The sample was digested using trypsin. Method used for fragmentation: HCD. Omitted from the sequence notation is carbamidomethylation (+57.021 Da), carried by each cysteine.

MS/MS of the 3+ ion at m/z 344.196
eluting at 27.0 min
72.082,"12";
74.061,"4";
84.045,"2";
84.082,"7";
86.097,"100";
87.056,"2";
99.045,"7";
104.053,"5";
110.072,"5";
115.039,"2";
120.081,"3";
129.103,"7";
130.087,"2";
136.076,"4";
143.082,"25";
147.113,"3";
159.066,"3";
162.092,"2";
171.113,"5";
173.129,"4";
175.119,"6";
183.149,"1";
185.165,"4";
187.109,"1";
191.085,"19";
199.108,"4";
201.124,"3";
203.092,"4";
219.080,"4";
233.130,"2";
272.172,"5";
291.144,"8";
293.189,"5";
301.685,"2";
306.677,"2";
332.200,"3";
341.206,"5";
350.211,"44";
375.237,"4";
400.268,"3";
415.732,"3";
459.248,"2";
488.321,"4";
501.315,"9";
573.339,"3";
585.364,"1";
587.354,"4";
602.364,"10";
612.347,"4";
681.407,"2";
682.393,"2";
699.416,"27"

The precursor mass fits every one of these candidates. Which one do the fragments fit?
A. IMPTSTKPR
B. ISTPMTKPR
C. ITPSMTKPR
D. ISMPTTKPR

D
Matches among the b and y ions: 5 for A, 7 for B, 5 for C and 11 for D.

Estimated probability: 0.99
Peaks accounted for:
ion	m/z
immonium T	74.061
immonium K-17	84.082
immonium L/I	86.097
immonium M	104.053
int. PT-28	171.113
a2	173.129
y1	175.119
int. SM-28	191.085
int. PT	199.108
b2	201.124
int. SM	219.080
y2	272.172
y5^2	301.685
y6-18^2	341.206
y6^2	350.211
y3	400.268
y7^2	415.732
y8^2	459.248
y4	501.315
y5	602.364
y6-18	681.407
y6-17	682.393
y6	699.416